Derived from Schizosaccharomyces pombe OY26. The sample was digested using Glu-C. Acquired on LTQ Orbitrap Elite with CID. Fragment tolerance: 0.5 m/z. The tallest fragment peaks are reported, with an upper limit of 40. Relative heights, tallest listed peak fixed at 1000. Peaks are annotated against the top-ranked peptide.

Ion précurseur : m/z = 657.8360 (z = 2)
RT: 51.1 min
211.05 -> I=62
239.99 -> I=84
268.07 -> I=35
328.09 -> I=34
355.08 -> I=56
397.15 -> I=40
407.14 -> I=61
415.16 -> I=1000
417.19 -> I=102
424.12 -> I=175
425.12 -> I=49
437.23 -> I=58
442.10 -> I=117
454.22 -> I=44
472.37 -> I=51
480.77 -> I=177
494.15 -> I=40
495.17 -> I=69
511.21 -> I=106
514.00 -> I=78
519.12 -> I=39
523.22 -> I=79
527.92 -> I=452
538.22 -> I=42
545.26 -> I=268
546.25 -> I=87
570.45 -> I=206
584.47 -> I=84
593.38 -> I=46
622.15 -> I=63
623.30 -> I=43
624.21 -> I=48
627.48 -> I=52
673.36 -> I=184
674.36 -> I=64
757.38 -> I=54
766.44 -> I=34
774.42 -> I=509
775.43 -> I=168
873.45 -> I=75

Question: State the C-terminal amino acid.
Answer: E = glutamate.

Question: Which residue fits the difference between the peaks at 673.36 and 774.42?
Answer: Measured gap 101.06 versus residue mass 101.05: a match to threonine (T).

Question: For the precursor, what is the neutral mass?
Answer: That works out to 1313.657 Da: (m/z − 1.00728) × 2.

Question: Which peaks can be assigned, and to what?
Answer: b2 = 239.99, b3 = 355.08, y3 = 417.19, b4-H2O = 424.12, y7(2+) = 437.23, b4 = 442.10, y8(2+) = 480.77, b5-H2O = 523.22, b9(2+) = 527.92, y9(2+) = 538.22, y4 = 545.26, y4+i = 546.25, b10(2+) = 584.47, b6-H2O = 624.21, y5 = 673.36, y5+i = 674.36, y6-NH3 = 757.38, y6 = 774.42, y6+i = 775.43, y7 = 873.45

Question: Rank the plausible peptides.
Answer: (-17.03)-QQDSVTKQRIE
How sure: almost certain

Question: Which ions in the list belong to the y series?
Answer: y3, y4, y5, y6, y7, y8 and y9.

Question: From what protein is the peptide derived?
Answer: Uncharacterized protein C458.02c (SPAC458.02c, Q9P3W6), residues 412 to 422.

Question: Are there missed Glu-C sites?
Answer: No, none.